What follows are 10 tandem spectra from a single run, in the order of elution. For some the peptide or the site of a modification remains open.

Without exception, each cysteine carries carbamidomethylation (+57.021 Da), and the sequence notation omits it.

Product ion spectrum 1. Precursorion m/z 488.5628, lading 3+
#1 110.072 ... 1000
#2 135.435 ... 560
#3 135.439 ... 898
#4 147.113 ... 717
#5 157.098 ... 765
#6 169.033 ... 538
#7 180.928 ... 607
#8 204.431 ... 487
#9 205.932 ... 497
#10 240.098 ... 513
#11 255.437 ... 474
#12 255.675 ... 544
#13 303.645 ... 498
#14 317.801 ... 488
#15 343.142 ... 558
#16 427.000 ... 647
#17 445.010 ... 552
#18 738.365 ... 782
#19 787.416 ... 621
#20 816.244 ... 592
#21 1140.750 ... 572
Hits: unidentified

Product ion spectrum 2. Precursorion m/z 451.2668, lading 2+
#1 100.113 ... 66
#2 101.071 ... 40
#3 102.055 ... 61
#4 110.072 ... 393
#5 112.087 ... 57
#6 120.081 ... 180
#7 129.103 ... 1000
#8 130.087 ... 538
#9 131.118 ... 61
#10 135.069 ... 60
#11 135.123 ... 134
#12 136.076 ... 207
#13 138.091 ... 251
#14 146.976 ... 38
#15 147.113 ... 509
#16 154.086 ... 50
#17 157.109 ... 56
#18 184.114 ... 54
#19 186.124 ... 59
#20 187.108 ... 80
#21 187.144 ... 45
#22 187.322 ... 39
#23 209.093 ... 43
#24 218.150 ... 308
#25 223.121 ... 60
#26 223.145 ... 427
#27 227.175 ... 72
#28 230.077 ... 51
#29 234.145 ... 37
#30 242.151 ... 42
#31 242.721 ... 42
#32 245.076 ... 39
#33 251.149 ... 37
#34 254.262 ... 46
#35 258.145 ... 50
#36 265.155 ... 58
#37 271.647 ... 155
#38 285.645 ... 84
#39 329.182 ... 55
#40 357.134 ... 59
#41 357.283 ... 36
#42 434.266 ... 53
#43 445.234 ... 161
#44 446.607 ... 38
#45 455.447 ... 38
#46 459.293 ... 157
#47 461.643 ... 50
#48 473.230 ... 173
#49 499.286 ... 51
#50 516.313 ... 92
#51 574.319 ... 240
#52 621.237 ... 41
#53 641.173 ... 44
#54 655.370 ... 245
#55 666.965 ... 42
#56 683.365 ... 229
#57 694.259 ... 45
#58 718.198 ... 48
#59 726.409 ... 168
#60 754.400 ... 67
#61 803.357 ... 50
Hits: not identified

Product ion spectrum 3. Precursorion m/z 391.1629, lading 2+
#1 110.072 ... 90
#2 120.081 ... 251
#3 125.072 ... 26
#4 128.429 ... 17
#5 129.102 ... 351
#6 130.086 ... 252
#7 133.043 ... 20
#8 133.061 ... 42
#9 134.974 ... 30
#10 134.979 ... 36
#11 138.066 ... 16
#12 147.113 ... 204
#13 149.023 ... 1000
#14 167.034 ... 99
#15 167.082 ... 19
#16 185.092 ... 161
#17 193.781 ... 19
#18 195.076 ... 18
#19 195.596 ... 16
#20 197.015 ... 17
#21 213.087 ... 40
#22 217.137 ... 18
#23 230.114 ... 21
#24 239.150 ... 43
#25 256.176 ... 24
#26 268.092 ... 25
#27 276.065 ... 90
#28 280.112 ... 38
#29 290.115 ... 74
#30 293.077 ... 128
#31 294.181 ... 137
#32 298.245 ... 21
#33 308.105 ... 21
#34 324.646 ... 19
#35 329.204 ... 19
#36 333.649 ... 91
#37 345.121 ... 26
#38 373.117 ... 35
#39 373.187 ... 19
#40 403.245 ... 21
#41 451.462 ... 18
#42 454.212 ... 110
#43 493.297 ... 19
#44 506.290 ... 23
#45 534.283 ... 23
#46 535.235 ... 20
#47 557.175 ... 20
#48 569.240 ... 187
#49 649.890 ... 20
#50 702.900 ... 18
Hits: unknown

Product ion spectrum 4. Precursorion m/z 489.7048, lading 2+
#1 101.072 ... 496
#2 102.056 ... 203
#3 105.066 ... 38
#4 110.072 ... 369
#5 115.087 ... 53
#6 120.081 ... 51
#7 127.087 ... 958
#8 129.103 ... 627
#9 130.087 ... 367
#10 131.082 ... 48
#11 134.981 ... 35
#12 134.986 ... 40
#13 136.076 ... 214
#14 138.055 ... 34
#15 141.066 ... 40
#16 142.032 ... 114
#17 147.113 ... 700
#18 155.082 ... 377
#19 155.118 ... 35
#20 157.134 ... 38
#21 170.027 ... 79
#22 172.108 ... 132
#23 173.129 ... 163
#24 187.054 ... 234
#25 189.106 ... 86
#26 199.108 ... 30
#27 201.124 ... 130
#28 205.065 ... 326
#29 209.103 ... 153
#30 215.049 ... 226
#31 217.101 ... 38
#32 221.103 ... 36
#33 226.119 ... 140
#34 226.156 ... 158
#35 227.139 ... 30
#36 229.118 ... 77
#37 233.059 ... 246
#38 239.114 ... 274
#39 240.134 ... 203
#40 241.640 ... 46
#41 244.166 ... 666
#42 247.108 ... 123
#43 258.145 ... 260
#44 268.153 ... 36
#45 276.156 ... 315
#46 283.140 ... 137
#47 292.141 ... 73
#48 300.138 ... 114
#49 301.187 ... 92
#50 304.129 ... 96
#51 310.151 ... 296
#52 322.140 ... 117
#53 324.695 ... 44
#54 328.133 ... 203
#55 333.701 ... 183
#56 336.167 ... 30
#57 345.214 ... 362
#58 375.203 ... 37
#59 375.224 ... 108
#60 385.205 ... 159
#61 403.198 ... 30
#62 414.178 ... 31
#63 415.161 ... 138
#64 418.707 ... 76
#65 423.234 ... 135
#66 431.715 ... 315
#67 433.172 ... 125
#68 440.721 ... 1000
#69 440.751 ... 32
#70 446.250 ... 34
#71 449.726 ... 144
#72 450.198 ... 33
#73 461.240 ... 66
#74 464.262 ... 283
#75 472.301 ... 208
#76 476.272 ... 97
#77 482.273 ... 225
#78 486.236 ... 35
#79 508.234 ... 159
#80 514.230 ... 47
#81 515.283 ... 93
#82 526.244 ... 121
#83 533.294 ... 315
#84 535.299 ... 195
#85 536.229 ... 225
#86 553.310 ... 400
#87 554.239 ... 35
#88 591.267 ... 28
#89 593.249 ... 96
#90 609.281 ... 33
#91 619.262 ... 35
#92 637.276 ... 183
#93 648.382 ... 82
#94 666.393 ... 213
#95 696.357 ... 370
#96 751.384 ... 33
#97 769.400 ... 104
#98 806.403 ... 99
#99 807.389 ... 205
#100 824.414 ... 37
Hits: no confident match
Some peaks fit a peptide that may have been co-isolated: GPQYGTVEK, 2+, precursor 489.75. Ions: 147.113 y1; 155.082 b2; 276.156 y2; 283.140 b3; 375.224 y3; 476.272 y4; 533.294 y5; 696.357 y6; 824.414 y7

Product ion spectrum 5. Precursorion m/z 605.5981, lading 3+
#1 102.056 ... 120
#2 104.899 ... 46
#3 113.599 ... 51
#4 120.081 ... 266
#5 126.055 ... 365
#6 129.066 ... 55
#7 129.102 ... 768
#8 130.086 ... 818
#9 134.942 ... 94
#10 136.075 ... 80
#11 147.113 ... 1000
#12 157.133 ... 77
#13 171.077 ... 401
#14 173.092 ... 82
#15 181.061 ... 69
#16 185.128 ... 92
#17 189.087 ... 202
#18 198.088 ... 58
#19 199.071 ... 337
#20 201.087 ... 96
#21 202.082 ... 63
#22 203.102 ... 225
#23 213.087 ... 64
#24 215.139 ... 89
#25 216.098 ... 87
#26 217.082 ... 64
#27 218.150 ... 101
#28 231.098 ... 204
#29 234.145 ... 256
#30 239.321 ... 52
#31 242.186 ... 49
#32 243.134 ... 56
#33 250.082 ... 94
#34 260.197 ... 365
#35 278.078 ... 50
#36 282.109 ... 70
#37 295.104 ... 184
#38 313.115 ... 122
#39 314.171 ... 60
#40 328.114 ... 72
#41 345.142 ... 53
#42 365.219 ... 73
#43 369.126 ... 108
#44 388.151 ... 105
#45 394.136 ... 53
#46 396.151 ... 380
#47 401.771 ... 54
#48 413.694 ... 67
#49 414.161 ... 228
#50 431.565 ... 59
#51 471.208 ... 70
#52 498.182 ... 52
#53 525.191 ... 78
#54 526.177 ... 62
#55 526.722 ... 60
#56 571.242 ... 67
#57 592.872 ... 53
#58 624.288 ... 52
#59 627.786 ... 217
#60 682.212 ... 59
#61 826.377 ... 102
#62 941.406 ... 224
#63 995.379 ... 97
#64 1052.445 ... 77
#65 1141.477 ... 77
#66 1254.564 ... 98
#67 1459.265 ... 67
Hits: unassigned

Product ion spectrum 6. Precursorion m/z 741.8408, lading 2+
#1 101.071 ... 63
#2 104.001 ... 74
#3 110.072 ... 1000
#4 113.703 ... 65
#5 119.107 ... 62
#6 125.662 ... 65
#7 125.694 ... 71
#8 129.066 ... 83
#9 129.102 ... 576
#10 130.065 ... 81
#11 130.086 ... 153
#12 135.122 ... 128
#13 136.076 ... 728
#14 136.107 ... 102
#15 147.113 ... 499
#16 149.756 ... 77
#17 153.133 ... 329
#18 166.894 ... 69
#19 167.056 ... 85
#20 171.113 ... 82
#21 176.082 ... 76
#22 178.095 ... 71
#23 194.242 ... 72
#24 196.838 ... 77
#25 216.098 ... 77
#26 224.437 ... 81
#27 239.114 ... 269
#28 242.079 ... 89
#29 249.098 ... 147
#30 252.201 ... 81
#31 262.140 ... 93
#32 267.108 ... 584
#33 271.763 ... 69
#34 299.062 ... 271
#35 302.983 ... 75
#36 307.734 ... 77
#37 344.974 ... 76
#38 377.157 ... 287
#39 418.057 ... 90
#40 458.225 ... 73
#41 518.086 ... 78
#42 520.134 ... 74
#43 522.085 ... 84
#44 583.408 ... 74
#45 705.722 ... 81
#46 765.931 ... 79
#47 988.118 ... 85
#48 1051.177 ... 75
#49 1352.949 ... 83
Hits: unassigned

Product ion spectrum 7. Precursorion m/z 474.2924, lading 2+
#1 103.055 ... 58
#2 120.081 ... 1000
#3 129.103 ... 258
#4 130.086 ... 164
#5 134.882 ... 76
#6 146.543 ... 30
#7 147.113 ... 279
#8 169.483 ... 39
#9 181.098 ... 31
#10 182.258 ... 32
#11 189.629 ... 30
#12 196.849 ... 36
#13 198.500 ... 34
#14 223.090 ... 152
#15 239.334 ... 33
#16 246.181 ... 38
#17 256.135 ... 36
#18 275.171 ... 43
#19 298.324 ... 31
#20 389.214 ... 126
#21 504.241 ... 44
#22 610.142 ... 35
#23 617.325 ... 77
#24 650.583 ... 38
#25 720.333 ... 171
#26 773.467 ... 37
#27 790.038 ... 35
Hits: no reliable match

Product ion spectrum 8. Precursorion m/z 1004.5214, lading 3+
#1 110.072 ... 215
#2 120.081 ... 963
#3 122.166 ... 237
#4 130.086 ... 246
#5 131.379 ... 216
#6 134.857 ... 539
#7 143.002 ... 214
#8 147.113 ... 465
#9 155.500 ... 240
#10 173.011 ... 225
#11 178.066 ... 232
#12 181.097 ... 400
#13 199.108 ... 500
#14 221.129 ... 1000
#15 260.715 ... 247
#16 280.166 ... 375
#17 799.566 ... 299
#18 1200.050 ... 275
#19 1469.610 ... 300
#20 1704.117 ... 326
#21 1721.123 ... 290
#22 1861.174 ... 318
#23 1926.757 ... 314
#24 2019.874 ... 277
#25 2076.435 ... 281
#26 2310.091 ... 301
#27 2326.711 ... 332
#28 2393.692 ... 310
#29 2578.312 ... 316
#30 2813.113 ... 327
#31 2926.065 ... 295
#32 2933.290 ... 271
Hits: unidentified

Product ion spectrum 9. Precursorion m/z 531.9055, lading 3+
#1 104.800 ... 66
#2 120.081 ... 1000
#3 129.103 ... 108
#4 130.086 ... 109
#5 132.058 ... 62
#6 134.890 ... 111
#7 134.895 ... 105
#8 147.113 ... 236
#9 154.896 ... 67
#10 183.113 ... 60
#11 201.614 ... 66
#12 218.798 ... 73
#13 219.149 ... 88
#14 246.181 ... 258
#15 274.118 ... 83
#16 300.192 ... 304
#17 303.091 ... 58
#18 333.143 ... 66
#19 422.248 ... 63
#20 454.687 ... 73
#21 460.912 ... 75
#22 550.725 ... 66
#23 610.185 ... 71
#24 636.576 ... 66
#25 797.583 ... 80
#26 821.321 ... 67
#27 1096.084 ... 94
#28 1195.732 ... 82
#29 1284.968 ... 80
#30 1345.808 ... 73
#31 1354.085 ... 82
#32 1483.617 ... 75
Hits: no peptide assigned

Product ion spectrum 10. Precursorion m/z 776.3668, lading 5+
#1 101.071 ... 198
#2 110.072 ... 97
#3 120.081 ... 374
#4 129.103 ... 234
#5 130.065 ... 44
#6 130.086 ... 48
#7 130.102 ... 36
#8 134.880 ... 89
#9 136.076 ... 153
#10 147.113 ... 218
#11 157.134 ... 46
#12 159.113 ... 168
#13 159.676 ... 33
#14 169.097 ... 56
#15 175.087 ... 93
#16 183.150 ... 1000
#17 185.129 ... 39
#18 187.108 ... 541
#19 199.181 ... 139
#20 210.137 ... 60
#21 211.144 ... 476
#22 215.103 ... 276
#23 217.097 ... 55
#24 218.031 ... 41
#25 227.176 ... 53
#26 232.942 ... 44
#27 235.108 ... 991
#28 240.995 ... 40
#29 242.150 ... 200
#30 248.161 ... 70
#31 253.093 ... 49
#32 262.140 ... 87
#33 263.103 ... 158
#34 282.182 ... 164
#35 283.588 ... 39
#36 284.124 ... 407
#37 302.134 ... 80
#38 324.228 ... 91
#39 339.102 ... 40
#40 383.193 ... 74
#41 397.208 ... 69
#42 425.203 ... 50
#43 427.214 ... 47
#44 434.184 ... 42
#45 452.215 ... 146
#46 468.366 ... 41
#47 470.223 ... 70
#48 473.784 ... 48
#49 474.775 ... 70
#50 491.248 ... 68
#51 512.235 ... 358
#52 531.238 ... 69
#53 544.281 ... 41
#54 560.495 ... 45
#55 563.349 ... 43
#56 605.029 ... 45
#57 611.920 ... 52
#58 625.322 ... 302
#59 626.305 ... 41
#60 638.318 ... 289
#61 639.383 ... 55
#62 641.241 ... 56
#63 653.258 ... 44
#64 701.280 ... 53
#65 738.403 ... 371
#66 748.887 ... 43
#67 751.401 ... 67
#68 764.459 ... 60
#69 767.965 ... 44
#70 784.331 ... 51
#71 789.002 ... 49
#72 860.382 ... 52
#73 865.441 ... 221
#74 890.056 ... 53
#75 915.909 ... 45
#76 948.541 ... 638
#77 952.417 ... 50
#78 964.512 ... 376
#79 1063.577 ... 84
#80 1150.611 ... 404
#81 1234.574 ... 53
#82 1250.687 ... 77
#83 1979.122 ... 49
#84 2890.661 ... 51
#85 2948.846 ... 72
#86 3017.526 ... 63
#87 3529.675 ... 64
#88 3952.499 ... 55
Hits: not identified

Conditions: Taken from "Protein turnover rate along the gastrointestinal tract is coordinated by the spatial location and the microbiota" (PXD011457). Origin (species): Mus musculus. Epithelial cells were lysed in boiling SDS buffer, digested with LysC by FASP and fractionated by SAX into pH fractions. Mucus samples were prepared by FASP with guanidinium chloride. Analysis was by nanoLC-MS/MS on a Q Exactive. Sample details: treatment: germ-free. The method of fragmentation was HCD.